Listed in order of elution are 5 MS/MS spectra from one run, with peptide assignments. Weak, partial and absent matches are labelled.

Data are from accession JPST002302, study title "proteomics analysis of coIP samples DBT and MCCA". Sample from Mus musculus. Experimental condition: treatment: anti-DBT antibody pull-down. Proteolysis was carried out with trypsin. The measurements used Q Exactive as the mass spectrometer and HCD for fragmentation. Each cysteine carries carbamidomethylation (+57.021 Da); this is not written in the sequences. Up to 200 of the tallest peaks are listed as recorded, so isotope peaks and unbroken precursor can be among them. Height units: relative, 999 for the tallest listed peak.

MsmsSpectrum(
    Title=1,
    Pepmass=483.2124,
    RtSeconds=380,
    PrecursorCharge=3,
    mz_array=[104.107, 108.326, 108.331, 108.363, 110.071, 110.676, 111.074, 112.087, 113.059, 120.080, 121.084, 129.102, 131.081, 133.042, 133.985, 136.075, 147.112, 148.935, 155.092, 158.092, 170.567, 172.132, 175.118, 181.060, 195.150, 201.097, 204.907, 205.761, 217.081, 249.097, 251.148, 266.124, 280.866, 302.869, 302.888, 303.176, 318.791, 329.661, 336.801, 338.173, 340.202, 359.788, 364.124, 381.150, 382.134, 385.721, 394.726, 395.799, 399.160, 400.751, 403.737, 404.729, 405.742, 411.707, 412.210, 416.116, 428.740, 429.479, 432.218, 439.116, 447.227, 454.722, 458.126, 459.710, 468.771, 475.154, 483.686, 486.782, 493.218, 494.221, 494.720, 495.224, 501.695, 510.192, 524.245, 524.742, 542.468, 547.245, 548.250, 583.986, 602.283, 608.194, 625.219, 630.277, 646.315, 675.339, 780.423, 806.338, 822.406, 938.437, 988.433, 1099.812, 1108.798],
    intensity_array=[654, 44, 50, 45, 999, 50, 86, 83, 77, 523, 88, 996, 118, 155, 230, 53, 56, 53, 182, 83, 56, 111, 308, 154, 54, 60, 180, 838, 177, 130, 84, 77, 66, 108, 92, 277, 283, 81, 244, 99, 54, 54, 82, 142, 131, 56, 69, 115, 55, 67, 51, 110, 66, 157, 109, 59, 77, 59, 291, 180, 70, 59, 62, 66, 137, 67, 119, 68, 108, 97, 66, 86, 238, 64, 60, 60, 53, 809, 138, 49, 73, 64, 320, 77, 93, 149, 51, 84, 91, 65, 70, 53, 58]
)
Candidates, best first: {"DEHQDFKDEQR selected as M+1": "confident, 99%"}
Mods: none | Intensity explained: 40% | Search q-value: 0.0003
Ions assigned: 175.118 y1 | 303.176 y2 | 432.218 y3 | 547.245 y4 | 675.339 y5 | 338.173 y5^2 | 822.406 y6 | 411.707 y6^2 | 382.134 b3 | 510.192 b4 | 625.219 b5 | 158.092 y1-NH3 | 329.661 y5-NH3^2 | 524.245 y8-H2O^2 | 364.124 b3-H2O | 608.194 b5-NH3 | 217.081 a2 | 381.150 int HQD | 110.071 H immonium | 112.087 R-NH3 immonium | 120.080 F immonium | 111.074 H immonium iso1 | 121.084 F immonium iso1 | 412.210 y6^2 iso1 | 524.742 y8-H2O^2 iso1 | 548.250 y4 iso1

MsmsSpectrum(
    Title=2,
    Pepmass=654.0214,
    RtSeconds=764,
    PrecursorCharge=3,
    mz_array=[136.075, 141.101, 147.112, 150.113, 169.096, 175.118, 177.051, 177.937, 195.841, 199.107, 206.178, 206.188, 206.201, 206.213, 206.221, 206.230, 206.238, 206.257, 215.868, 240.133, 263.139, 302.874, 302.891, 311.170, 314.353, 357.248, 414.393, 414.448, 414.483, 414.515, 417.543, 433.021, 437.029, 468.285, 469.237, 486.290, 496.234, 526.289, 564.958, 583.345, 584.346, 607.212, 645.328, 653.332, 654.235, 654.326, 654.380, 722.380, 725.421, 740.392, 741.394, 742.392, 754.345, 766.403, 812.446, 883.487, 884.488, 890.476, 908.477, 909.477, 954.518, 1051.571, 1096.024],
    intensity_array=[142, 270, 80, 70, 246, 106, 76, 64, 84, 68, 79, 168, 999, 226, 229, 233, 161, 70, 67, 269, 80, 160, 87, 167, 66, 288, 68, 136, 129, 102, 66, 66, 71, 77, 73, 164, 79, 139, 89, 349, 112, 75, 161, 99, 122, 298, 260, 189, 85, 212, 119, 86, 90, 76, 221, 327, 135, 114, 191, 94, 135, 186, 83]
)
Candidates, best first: {"ETAKPAAAPAPAASAAPEPLK selected as M+1": "confident, 99%"}
Mods: none | Intensity explained: 40% | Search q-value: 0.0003
Ions assigned: 147.112 y1 | 357.248 y3 | 486.290 y4 | 583.345 y5 | 725.421 y7 | 812.446 y8 | 883.487 y9 | 954.518 y10 | 1051.571 y11 | 526.289 y11^2 | 740.392 b8 | 908.477 b10 | 468.285 y4-H2O | 722.380 b8-H2O | 890.476 b10-H2O | 240.133 int PAA | 311.170 int PAAA | 469.237 int PAASAA | 584.346 y5 iso1 | 741.394 b8 iso1 | 742.392 b8 iso2 | 884.488 y9 iso1 | 909.477 b10 iso1

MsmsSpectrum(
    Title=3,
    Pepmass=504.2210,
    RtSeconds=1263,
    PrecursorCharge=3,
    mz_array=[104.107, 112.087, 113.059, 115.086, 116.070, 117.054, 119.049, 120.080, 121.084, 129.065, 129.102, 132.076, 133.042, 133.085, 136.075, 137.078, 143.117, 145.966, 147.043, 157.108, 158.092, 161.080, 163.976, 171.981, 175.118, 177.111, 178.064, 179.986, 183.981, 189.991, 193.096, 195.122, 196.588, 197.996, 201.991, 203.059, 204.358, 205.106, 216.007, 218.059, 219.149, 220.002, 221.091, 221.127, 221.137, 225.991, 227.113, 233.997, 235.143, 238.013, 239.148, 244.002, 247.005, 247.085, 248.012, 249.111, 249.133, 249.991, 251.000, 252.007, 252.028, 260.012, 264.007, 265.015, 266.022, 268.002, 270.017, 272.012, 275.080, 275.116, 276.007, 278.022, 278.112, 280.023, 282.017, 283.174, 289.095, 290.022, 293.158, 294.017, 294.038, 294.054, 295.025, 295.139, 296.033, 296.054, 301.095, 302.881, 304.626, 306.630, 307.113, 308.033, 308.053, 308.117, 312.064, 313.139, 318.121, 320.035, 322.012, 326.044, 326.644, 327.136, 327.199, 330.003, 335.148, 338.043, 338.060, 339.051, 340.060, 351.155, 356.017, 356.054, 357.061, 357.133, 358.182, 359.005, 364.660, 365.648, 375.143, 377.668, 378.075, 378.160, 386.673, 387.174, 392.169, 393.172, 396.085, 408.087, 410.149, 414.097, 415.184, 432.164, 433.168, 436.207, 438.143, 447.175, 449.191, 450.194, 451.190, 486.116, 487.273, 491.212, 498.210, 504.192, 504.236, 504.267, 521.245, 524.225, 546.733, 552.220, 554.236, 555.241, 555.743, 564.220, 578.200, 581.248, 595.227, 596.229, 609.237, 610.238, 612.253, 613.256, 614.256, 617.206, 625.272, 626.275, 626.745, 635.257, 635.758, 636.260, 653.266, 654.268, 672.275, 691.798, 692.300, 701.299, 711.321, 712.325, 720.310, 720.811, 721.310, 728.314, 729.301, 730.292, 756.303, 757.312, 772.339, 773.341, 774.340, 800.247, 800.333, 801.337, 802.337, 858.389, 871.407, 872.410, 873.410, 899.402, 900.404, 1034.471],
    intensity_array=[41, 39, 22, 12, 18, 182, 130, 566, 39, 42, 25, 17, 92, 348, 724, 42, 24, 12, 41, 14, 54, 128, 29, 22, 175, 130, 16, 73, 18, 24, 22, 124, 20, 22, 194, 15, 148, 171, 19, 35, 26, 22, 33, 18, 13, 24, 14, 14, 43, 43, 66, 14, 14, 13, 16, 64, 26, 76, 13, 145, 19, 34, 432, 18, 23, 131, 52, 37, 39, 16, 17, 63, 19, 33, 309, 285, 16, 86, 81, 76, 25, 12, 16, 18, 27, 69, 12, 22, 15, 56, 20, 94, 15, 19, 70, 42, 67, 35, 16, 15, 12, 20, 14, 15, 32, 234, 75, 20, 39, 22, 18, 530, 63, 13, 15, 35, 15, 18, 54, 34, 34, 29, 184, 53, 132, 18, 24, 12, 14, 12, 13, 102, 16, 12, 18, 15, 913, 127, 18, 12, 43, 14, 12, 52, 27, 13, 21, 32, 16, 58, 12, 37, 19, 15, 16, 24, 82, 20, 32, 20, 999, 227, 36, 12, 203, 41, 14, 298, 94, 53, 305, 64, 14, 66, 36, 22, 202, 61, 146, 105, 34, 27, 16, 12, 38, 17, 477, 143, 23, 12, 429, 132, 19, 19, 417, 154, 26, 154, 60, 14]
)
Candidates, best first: no reliable match

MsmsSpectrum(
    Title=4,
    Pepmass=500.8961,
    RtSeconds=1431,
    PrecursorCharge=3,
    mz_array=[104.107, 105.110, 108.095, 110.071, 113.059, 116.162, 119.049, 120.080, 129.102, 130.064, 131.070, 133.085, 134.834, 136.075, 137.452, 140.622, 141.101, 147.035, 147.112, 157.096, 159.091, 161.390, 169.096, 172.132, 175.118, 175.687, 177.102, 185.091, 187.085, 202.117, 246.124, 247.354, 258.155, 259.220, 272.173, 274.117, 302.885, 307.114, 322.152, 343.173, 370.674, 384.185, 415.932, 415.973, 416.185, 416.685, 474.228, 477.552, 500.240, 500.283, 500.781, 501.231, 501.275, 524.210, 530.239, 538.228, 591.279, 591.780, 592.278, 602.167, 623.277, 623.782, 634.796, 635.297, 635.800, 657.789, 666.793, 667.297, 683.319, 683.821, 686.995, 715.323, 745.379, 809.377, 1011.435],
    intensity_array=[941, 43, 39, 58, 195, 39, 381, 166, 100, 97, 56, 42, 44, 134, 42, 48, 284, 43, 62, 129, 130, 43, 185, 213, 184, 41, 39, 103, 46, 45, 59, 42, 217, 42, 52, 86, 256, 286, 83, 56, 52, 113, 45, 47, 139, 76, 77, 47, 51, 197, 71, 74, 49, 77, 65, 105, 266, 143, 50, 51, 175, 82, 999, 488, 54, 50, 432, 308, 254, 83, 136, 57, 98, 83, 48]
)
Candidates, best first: {"APSWIDTGLSEM(ox)R plus a sodium ion in place of a proton (+21.982 Da), site not determined": "fairly confident, 90%"}
Ions assigned: 175.118 y1 | 322.152 y2 | 538.228 y4 | 809.377 y7 | 530.239 y9^2 | 623.277 y10^2 | 666.793 y11^2 | 715.323 y12^2 | 169.096 b2 | 258.155 y2-CH4SO | 474.228 y4-CH4SO | 745.379 y7-CH4SO | 591.279 y10-CH4SO^2 | 634.796 y11-CH4SO^2 | 657.789 y11-H2O^2 | 683.319 y12-CH4SO^2 | 141.101 a2 | 524.210 int SWID(na) | 159.091 W immonium | 591.780 y10-CH4SO^2 iso1 | 592.278 y10-CH4SO^2 iso2 | 623.782 y10^2 iso1 | 635.297 y11-CH4SO^2 iso1 | 635.800 y11-CH4SO^2 iso2 | 667.297 y11^2 iso1 | 683.821 y12-CH4SO^2 iso1

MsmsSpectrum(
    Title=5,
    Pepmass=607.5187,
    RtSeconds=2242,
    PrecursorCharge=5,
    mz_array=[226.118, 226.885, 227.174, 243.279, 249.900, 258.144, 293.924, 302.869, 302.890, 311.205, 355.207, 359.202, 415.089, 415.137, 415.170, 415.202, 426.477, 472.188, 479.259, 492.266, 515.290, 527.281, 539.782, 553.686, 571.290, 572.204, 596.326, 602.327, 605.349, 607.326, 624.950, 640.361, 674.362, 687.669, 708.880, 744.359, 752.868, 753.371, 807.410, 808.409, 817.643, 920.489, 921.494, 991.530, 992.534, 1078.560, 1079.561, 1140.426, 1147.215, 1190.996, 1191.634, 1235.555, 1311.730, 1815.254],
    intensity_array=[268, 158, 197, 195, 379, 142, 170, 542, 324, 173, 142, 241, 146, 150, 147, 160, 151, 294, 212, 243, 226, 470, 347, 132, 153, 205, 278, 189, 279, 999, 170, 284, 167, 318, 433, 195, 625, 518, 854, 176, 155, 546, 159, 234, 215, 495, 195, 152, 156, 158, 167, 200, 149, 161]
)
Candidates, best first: {"(ac)-KVADALANAAGHLDDLPGALSALSDLHAHK": "doubtful, 35%", "something else": "leaning, 65%"}
Ions assigned: 355.207 y3 | 492.266 y4 | 605.349 y5 | 807.410 y7 | 920.489 y8 | 991.530 y9 | 1078.560 y10 | 539.782 y10^2 | 1191.634 y11 | 596.326 y11^2 | 708.880 y14^2 | 553.686 y28^5 | 527.281 b5 | 640.361 b6 | 752.868 b15^2 | 744.359 b15-NH3^2 | 226.118 int PGA | 753.371 b15^2 iso1 | 808.409 y7 iso1 | 921.494 y8 iso1 | 992.534 y9 iso1 | 1079.561 y10 iso1